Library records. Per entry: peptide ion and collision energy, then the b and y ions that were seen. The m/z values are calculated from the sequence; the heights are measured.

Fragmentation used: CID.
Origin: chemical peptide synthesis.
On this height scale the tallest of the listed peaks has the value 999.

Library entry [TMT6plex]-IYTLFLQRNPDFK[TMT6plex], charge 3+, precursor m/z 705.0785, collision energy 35
343.254 143 b(1)
368.216 33 y(4)^2
376.276 99 y(1)
425.237 44 y(5)^2
503.288 44 y(6)^2
506.318 88 b(2)
523.344 999 y(2)
567.317 33 y(7)^2
607.365 99 b(3)
623.859 55 y(8)^2
632.884 417 b(8)^2
638.371 55 y(3)
689.906 176 b(9)^2
697.393 44 y(9)^2
720.449 121 b(4)
735.424 362 y(4)
738.432 77 b(10)^2
753.935 77 y(10)^2
795.946 856 b(11)^2
804.459 154 y(11)^2
849.467 176 y(5)
867.518 176 b(5)
869.480 77 b(12)^2
885.991 637 y(12)^2
980.602 395 b(6)
1108.660 44 b(7)
1264.761 11 b(8)
1378.804 11 b(9)
1590.884 22 b(11)

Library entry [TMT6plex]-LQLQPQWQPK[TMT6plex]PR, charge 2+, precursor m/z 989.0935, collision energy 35
343.254 120 b(1)
471.313 240 b(2)
584.397 220 b(3)
584.843 40 y(7)^2
629.430 10 y(3)
633.369 80 y(8)^2
697.399 30 y(9)^2
712.456 609 b(4)
726.482 280 y(4)
753.941 20 y(10)^2
809.508 50 b(5)
817.970 70 y(11)^2
853.511 120 b(10)^2
854.541 130 y(5)
902.038 50 b(11)^2
937.567 90 b(6)
1040.620 80 y(6)
1123.646 70 b(7)
1168.679 30 y(7)
1251.705 210 b(8)
1265.732 999 y(8)
1348.757 10 b(9)
1393.790 200 y(9)
1506.874 130 y(10)
1634.933 100 y(11)
1706.015 40 b(10)
1803.068 30 b(11)

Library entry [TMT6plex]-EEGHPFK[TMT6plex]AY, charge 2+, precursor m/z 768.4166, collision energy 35
359.213 110 b(1)
488.255 190 b(2)
524.792 10 y(7)^2
545.277 160 b(3)
589.314 20 y(8)^2
610.376 120 y(3)
642.361 599 b(7)^2
677.880 589 b(8)^2
682.336 609 b(4)
757.445 50 y(4)
779.389 10 b(5)
854.497 999 y(5)
926.457 70 b(6)
991.556 60 y(6)
1048.578 210 y(7)
1177.620 90 y(8)

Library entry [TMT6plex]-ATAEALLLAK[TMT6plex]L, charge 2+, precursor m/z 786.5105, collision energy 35
301.207 50 b(1)
402.255 80 b(2)
473.292 80 b(3)
489.360 120 y(2)
550.368 50 y(8)^2
560.397 180 y(3)
585.887 80 y(9)^2
602.335 190 b(4)
636.410 50 y(10)^2
673.372 529 b(5)
720.963 999 b(10)^2
899.540 320 b(7)
970.686 120 y(7)
1012.624 140 b(8)
1083.661 80 b(9)
1099.729 70 y(8)
1170.766 60 y(9)
1271.814 90 y(10)

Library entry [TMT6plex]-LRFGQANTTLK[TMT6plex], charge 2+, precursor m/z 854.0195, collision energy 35
343.254 73 b(1)
376.276 632 y(1)
489.360 264 y(2)
499.355 176 b(2)
508.796 44 b(7)^2
531.311 59 y(8)^2
559.319 29 b(8)^2
590.407 220 y(3)
604.845 44 y(9)^2
609.843 162 b(9)^2
646.424 29 b(3)
666.385 59 b(10)^2
682.896 103 y(10)^2
691.455 191 y(4)
703.445 29 b(4)
805.498 191 y(5)
831.504 999 b(5)
876.535 176 y(6)
902.541 73 b(6)
1004.594 29 y(7)
1016.584 191 b(7)
1061.615 118 y(8)
1117.632 88 b(8)
1208.684 353 y(9)
1218.679 220 b(9)
1331.763 470 b(10)
1364.785 15 y(10)

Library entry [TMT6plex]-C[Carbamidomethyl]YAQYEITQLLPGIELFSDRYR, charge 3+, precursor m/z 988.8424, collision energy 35
338.182 80 y(2)
390.201 120 b(1)
422.209 20 y(6)^2
478.751 190 y(7)^2
494.283 310 y(3)
543.272 50 y(8)^2
553.264 170 b(2)
599.814 40 y(9)^2
609.310 20 y(4)
624.301 250 b(3)
628.325 60 y(10)^2
676.852 549 y(11)^2
696.342 40 y(5)
733.394 160 y(12)^2
752.360 799 b(4)
789.936 120 y(13)^2
843.411 90 y(6)
853.965 120 y(14)^2
904.489 140 y(15)^2
915.423 519 b(5)
956.495 470 y(7)
961.031 450 y(16)^2
1025.552 130 y(17)^2
1044.466 999 b(6)
1085.537 80 y(8)
1107.084 140 y(18)^2
1157.550 360 b(7)
1171.113 100 y(19)^2
1198.621 90 y(9)
1206.632 330 y(20)^2
1255.643 60 y(10)
1258.598 190 b(8)
1288.163 440 y(21)^2
1314.172 80 b(20)^2
1352.696 310 y(11)
1386.656 190 b(9)
1395.704 260 b(21)^2
1465.780 40 y(12)
1499.740 240 b(10)
1578.864 20 y(13)
1612.824 230 b(11)
1706.922 10 y(14)
1766.898 10 b(13)
1879.983 10 b(14)

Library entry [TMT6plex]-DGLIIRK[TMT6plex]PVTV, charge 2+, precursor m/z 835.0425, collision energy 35
345.197 40 b(1)
402.219 10 b(2)
464.811 10 y(6)^2
515.303 40 b(3)
577.895 40 y(8)^2
628.387 100 b(4)
662.948 999 y(10)^2
676.445 20 b(8)^2
725.979 100 b(9)^2
741.471 30 b(5)
772.513 40 y(5)
776.503 130 b(10)^2
897.572 20 b(6)
928.614 30 y(6)
1041.698 30 y(7)
1154.782 20 y(8)
1324.888 50 y(10)

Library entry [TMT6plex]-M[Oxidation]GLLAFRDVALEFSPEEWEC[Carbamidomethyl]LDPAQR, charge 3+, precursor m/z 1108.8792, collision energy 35
377.206 10 b(1)
471.267 739 y(4)
494.729 10 y(8)^2
547.311 10 b(3)
575.318 40 b(8)^2
586.294 50 y(5)
587.769 20 y(9)^2
660.395 30 b(4)
699.378 20 y(6)
716.913 20 b(11)^2
731.432 20 b(5)
765.338 40 y(12)^2
781.434 100 b(12)^2
808.854 20 y(13)^2
854.968 40 b(13)^2
859.409 80 y(7)
878.501 20 b(6)
882.388 20 y(14)^2
898.484 110 b(14)^2
947.011 20 b(15)^2
988.452 80 y(8)
1003.452 30 y(16)^2
1011.532 40 b(16)^2
1034.602 30 b(7)
1038.970 20 y(17)^2
1076.053 170 b(17)^2
1088.504 999 y(18)^2
1146.018 40 y(19)^2
1149.629 30 b(8)
1169.093 30 b(18)^2
1174.531 70 y(9)
1233.614 80 b(19)^2
1248.697 20 b(9)
1297.603 20 y(21)^2
1303.574 60 y(10)
1313.630 30 b(20)^2
1319.734 30 b(10)
1333.121 20 y(22)^2
1370.172 50 b(21)^2
1389.663 20 y(23)^2
1427.685 839 b(22)^2
1432.818 40 b(11)
1474.716 30 y(25)^2
1476.211 40 b(23)^2
1511.730 10 b(24)^2
1529.669 90 y(12)
1561.861 30 b(12)
1575.759 10 b(25)^2
1616.701 30 y(13)
1708.929 20 b(13)
1763.769 30 y(14)
1795.961 20 b(14)

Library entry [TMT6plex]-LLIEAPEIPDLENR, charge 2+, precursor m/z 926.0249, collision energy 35
289.162 110 y(2)
343.254 300 b(1)
418.204 20 y(3)
428.730 70 y(7)^2
456.338 529 b(2)
531.289 679 y(4)
541.777 70 y(9)^2
569.422 430 b(3)
646.315 20 y(5)
698.465 889 b(4)
743.368 340 y(6)
769.502 889 b(5)
856.452 340 y(7)
866.555 20 b(6)
985.495 50 y(8)
995.597 340 b(7)
1082.548 999 y(9)
1108.682 410 b(8)
1153.585 569 y(10)
1282.627 420 y(11)
1320.761 340 b(10)
1395.711 300 y(12)
1433.845 20 b(11)
1508.796 230 y(13)
1562.888 70 b(12)
1676.931 20 b(13)

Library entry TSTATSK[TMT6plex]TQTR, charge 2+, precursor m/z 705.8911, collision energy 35
276.167 140 y(2)
290.135 30 b(3)
361.172 40 b(4)
404.225 110 y(3)
431.769 120 y(5)^2
475.285 190 y(6)^2
504.282 140 b(8)^2
505.273 490 y(4)
525.809 519 y(7)^2
549.251 30 b(6)
561.327 519 y(8)^2
568.311 60 b(9)^2
611.851 999 y(9)^2
618.835 230 b(10)^2
655.367 849 y(10)^2
862.531 330 y(5)
906.509 460 b(7)
949.563 420 y(6)
1007.557 100 b(8)
1050.610 260 y(7)
1121.648 100 y(8)
1135.616 380 b(9)
1222.695 150 y(9)
1236.663 300 b(10)

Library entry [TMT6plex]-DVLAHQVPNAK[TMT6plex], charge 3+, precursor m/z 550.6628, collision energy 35
329.708 90 y(4)^2
376.276 20 y(1)
379.242 30 y(5)^2
383.226 40 b(5)^2
447.256 20 b(6)^2
447.313 659 y(2)
496.790 999 b(7)^2
511.801 10 y(7)^2
561.356 20 y(3)
602.338 10 b(9)^2
628.387 30 b(4)
637.856 10 b(10)^2
658.409 639 y(4)
757.477 60 y(5)
765.446 50 b(5)
893.504 10 b(6)
992.573 30 b(7)

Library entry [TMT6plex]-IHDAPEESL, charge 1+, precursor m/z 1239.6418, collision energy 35
480.313 120 b(2)
574.272 70 y(5)
595.340 999 b(3)
645.309 50 y(6)
666.377 579 b(4)
763.430 30 b(5)
892.473 200 b(6)
897.395 350 y(8)
1021.515 400 b(7)
1108.547 130 b(8)

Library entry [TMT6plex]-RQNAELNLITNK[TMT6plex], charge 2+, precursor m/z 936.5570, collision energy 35
376.276 400 y(1)
386.271 226 b(1)
490.319 386 y(2)
514.330 53 b(2)
528.293 93 b(7)^2
584.835 133 b(8)^2
591.366 999 y(3)
628.373 160 b(3)
641.377 67 b(9)^2
699.410 173 b(4)
704.450 466 y(4)
748.923 107 b(11)^2
817.534 253 y(5)
828.453 786 b(5)
931.577 53 y(6)
941.537 53 b(6)
1044.661 693 y(7)
1055.579 226 b(7)
1168.664 266 b(8)
1173.704 173 y(8)
1244.741 133 y(9)
1281.748 733 b(9)
1358.784 186 y(10)
1382.795 186 b(10)
1486.843 240 y(11)
1496.838 333 b(11)

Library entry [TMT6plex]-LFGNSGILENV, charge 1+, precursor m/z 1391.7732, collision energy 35
490.323 80 b(2)
547.344 50 b(3)
644.361 10 y(6)
661.387 170 b(4)
748.419 160 b(5)
805.441 400 b(6)
902.458 20 y(9)
918.525 779 b(7)
1031.609 619 b(8)
1049.526 70 y(10)
1160.651 999 b(9)
1274.694 699 b(10)